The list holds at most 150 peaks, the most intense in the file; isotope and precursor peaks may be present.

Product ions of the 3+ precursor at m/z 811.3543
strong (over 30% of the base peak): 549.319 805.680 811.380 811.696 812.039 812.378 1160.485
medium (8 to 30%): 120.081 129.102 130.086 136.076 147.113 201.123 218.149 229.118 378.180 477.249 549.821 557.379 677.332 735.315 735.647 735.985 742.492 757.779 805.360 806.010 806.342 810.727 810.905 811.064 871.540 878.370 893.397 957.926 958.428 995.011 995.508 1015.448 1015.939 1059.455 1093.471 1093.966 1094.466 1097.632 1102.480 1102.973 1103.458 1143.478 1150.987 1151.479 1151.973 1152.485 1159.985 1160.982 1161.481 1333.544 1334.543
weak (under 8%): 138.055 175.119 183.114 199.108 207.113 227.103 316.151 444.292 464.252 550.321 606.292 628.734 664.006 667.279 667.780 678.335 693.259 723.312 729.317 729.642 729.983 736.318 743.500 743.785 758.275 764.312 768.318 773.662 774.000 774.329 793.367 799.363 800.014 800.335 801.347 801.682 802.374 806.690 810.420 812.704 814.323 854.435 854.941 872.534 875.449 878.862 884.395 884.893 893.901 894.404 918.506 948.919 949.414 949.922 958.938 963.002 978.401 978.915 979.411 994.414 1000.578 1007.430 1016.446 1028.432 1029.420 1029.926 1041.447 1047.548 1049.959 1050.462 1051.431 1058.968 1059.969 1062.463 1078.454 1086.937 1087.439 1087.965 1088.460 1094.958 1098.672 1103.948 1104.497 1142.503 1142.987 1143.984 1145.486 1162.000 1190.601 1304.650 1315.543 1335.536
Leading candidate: IDSSDESNIEQEEIKAEVC(+57.02)AK plus a calcium ion in place of two protons (+37.947 Da), site not determined, 90%
Observed mass: 2431.041 Da
Fragment annotation:
- y1-H2O, 129.102
- y1-NH3, 130.086
- y1, 147.113
- a2, 201.123
- y2, 218.149
- b2, 229.118
- b3, 316.151
- y3, 378.180
- y4, 477.249
- y5, 606.292
- y6, 677.332
- y6 isotope, 678.335
- y19^3+, 735.315
- y19^3+ isotope, 735.647
- y19^3+ 2nd isotope, 735.985
- y19^3+ 3rd isotope, 736.318
- y20^3+, 773.662
- y20^3+ isotope, 774.000
- y20^3+ 2nd isotope, 774.329
- parent-H2O^3+, 805.360
- parent-NH3^3+, 805.680
- parent-NH3^3+ isotope, 806.010
- parent-NH3^3+ 2nd isotope, 806.342
- b15^2+, 878.370
- y15-H2O^2+, 884.395
- y15-H2O^2+ isotope, 884.893
- y15^2+, 893.397
- y15^2+ isotope, 893.901
- y15^2+ 2nd isotope, 894.404
- y8, 918.506
- y16-H2O^2+, 948.919
- y16-NH3^2+, 949.414
- y16-NH3^2+ isotope, 949.922
- y16^2+, 957.926
- y16^2+ isotope, 958.428
- y16^2+ 2nd isotope, 958.938
- b17^2+, 978.401
- y17^2+, 1015.448
- y9, 1047.548
- y18-H2O^2+, 1049.959
- y18-H2O^2+ isotope, 1050.462
- y18^2+, 1058.968
- y19-H2O^2+, 1093.471
- y19-H2O^2+ isotope, 1093.966
- y19-H2O^2+ 2nd isotope, 1094.466
- y19-H2O^2+ 3rd isotope, 1094.958
- y19^2+, 1102.480
- y19^2+ isotope, 1102.973
- b20^2+, 1143.478
- b20^2+ isotope, 1143.984
- y20-H2O^2+, 1150.987
- y20-NH3^2+, 1151.479
- y20-NH3^2+ isotope, 1151.973
- y20-NH3^2+ 2nd isotope, 1152.485
- y20^2+, 1159.985
- y20^2+ isotope, 1160.485
- y20^2+ 2nd isotope, 1160.982
- y20^2+ 3rd isotope, 1161.481
- y11, 1304.650

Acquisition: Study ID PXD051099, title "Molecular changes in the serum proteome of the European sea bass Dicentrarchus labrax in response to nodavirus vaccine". The sample derives from Dicentrarchus labrax. The proteins underwent trypsin digestion. The instrument in this experiment was Orbitrap Exploris 480.